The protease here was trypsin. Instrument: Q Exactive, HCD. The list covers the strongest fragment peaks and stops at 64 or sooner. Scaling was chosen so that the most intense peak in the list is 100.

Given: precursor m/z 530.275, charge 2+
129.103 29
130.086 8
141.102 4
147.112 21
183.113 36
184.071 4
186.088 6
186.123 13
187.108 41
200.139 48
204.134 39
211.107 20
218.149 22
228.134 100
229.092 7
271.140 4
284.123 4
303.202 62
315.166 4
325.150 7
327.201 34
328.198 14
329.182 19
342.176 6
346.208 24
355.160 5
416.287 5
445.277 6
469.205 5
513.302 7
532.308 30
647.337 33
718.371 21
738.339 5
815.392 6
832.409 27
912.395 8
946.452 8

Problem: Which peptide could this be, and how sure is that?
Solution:
1. LNNADSVQAK (confidence 0.99)

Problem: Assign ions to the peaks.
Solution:
| m/z | ion |
|---|---|
| 129.103 | y1-H2O+ |
| 130.086 | y1-NH3+ |
| 147.112 | y1+ |
| 186.088 | internal-NA |
| 187.108 | internal-SV |
| 200.139 | a2+ |
| 211.107 | b2-NH3+ |
| 218.149 | y2+ |
| 228.134 | b2+ |
| 229.092 | internal-NN |
| 315.166 | y6-H2O++ |
| 325.150 | b3-NH3+ |
| 328.198 | y3-H2O+ |
| 329.182 | y3-NH3+ |
| 342.176 | b3+ |
| 346.208 | y3+ |
| 445.277 | y4+ |
| 532.308 | y5+ |
| 647.337 | y6+ |
| 718.371 | y7+ |
| 815.392 | y8-NH3+ |
| 832.409 | y8+ |
| 946.452 | y9+ |

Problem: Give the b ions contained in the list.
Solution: b2 and b3.